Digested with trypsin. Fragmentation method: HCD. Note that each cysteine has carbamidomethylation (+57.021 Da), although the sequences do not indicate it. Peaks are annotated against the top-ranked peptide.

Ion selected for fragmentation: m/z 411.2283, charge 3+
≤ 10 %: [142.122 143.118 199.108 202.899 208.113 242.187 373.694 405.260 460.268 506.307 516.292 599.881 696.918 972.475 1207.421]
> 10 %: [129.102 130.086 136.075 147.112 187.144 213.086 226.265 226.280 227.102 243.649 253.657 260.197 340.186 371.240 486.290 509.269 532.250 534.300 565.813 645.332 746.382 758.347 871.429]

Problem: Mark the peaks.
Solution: 147.112 y1; 260.197 y2; 486.290 y4; 243.649 y4^2+; 509.269 y8^2+; 565.813 y9^2+; 371.240 b3; 534.300 b4; 746.382 b6; 373.694 b6^2+; 972.475 b8; 129.102 y1-H2O; 130.086 y1-NH3; 242.187 y2-H2O; 516.292 b4-H2O; 187.144 a2; 506.307 a4; 199.108 int. PE-CO; 213.086 int. PD; 227.102 int. PE; 340.186 int. PEI; 532.250 int. RYPD; 136.075 Imm-Y

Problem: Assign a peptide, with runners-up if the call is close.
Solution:
  TIRYPDPEIK [99%]

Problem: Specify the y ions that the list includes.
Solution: y1, y2, y4, y8 and y9.

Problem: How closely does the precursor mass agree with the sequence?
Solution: theoretical_mz=411.2276; error=+1.8 ppm.